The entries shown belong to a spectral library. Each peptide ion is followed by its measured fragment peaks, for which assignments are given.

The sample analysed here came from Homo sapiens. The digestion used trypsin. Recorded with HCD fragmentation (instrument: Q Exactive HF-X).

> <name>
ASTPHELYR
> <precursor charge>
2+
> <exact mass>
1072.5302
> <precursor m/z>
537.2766
m/z | Int. | Annotation
110.072 | 60 | imm. H
113.072 | 70 | 
120.082 | 57 | 
129.104 | 34 | 
131.083 | 68 | a2
132.102 | 27 | 
136.076 | 67 | imm. Y
141.066 | 34 | b2-H2O
159.077 | 121 | b2
161.094 | 33 | int ST-CO
166.063 | 46 | 
171.077 | 44 | int ST-H2O
171.543 | 28 | 
173.130 | 89 | 
175.120 | 147 | y1
181.098 | 33 | 
189.087 | 32 | int ST
196.110 | 40 | 
201.126 | 55 | 
207.126 | 66 | int PH-CO
211.119 | 48 | 
214.119 | 45 | 
224.104 | 44 | 
228.149 | 35 | 
235.120 | 221 | int PH
242.115 | 218 | b3-H2O
252.135 | 29 | 
267.113 | 35 | int HE
270.145 | 59 | 
289.164 | 122 | 
296.049 | 31 | 
301.285 | 117 | 
301.327 | 52 | 
318.158 | 50 | 
321.155 | 28 | y2-NH3
338.185 | 46 | y2
343.691 | 51 | 
359.189 | 824 | y5++
364.177 | 59 | 
398.713 | 108 | y6-H2O++
407.655 | 44 | 
407.716 | 999 | y6++
418.712 | 40 | 
436.223 | 30 | 
440.223 | 40 | 
449.235 | 261 | y7-H2O++
451.270 | 154 | y3
458.240 | 82 | y7++
463.229 | 38 | 
471.214 | 31 | 
479.740 | 38 | 
483.748 | 72 | 
501.760 | 38 | y8++
518.841 | 28 | 
519.812 | 29 | 
528.274 | 31 | parent-H2O++
580.313 | 358 | y4
685.366 | 53 | 
686.367 | 93 | 
717.372 | 230 | y5
814.428 | 658 | y6
828.341 | 65 | 
915.477 | 52 | y7
1102.808 | 27 | 
END
Match confidence: 0.99

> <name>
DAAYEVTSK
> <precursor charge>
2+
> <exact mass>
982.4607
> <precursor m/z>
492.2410
m/z | Int. | Annotation
101.072 | 40 | 
109.165 | 24 | 
112.052 | 40 | 
120.082 | 85 | 
129.103 | 209 | y1-H2O
130.051 | 33 | 
130.087 | 112 | y1-NH3
133.061 | 33 | 
136.076 | 297 | imm. Y
141.067 | 120 | 
143.083 | 46 | int AA
147.114 | 261 | y1
159.077 | 999 | a2
171.078 | 34 | int TS-H2O
175.120 | 52 | 
181.098 | 30 | 
187.053 | 36 | 
187.073 | 976 | b2
189.088 | 56 | int TS
199.073 | 28 | 
201.124 | 40 | int VT
207.114 | 207 | int AY-CO
212.105 | 34 | 
213.089 | 70 | 
217.083 | 48 | 
230.130 | 99 | 
231.115 | 213 | 
234.147 | 129 | y2
235.109 | 66 | int AY
244.090 | 29 | 
244.167 | 75 | 
248.141 | 95 | 
258.108 | 213 | b3
260.198 | 89 | 
274.144 | 40 | 
276.133 | 33 | 
293.114 | 102 | int YE
301.312 | 159 | 
330.170 | 31 | int EVT
335.194 | 306 | y3
337.182 | 45 | 
347.232 | 41 | 
355.193 | 67 | 
360.159 | 50 | 
363.687 | 42 | y6++
364.152 | 122 | int AYE
390.763 | 34 | 
416.254 | 40 | y4-H2O
434.263 | 235 | y4
474.747 | 60 | 
474.835 | 32 | 
475.237 | 55 | 
483.751 | 371 | 
521.294 | 106 | 
545.293 | 59 | y5-H2O
563.306 | 274 | y5
608.328 | 204 | 
670.369 | 33 | 
689.292 | 51 | 
707.301 | 79 | 
709.378 | 259 | 
726.371 | 459 | y6
797.410 | 432 | y7
856.444 | 38 | 
END
Match confidence: 0.99

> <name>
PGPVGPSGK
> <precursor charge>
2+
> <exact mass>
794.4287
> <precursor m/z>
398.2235
m/z | Int. | Annotation
115.088 | 142 | 
127.088 | 429 | a2
129.104 | 301 | y1-H2O
136.076 | 68 | 
140.076 | 52 | 
141.103 | 83 | 
147.114 | 144 | y1
155.083 | 673 | b2
169.135 | 269 | int PV-CO
175.119 | 94 | 
193.541 | 59 | 
193.977 | 56 | 
197.130 | 107 | int PV
204.136 | 201 | y2
212.507 | 110 | 
212.530 | 98 | 
244.167 | 114 | 
276.382 | 58 | 
298.140 | 74 | 
301.315 | 171 | 
313.187 | 95 | 
321.187 | 709 | y7++
323.210 | 191 | a4
345.191 | 74 | 
351.205 | 77 | b4
380.884 | 131 | 
388.222 | 225 | y4
416.906 | 70 | 
427.236 | 80 | y5-H2O
445.243 | 747 | y5
481.315 | 60 | 
528.313 | 67 | 
544.313 | 240 | y6
572.831 | 53 | 
640.344 | 81 | 
641.363 | 370 | y7
698.388 | 999 | y8
END
Match confidence: 0.99

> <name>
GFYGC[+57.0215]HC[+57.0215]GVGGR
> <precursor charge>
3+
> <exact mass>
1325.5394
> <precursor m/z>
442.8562
m/z | Int. | Annotation
110.064 | 16 | 
110.072 | 211 | imm. H
112.087 | 19 | imm. R-NH3
119.050 | 23 | 
120.081 | 818 | imm. F
133.043 | 130 | imm. C(cam)
136.076 | 696 | imm. Y
147.045 | 20 | 
148.076 | 16 | 
158.093 | 34 | y1-NH3
175.119 | 62 | y1
177.103 | 999 | a2
190.065 | 16 | int GC[+57.0215]-CO
193.098 | 18 | int YG-CO
201.034 | 20 | 
205.098 | 121 | b2
213.287 | 18 | 
218.060 | 38 | int GC[+57.0215]
221.092 | 31 | int YG
232.140 | 29 | y2
238.120 | 17 | 
246.098 | 59 | 
270.102 | 30 | int C[+57.0215]H-CO
272.137 | 35 | y3-NH3
281.071 | 23 | 
283.144 | 30 | 
289.163 | 190 | y3
298.098 | 89 | int C[+57.0215]H
301.312 | 23 | 
337.108 | 23 | 
353.132 | 15 | 
355.120 | 47 | int GC[+57.0215]H
360.712 | 20 | 
361.214 | 21 | 
371.675 | 384 | y7++
381.125 | 37 | int YGC[+57.0215]
388.232 | 39 | y4
396.770 | 15 | 
403.659 | 26 | 
406.784 | 40 | 
424.798 | 170 | 
427.173 | 18 | 
434.695 | 24 | 
445.185 | 18 | 
445.253 | 288 | y5
451.691 | 159 | y8++
462.682 | 62 | 
480.202 | 447 | y9++
490.187 | 57 | 
515.149 | 21 | int GC[+57.0215]HC[+57.0215]
518.179 | 26 | int YGC[+57.0215]H
553.223 | 38 | y10-NH3++
561.734 | 390 | y10++
588.260 | 31 | y6-NH3
605.284 | 402 | y6
606.810 | 20 | 
623.367 | 17 | 
671.240 | 18 | 
678.211 | 17 | 
742.344 | 202 | y7
806.302 | 17 | 
834.311 | 21 | 
902.373 | 23 | y8
959.391 | 26 | y9
END
Match confidence: 0.99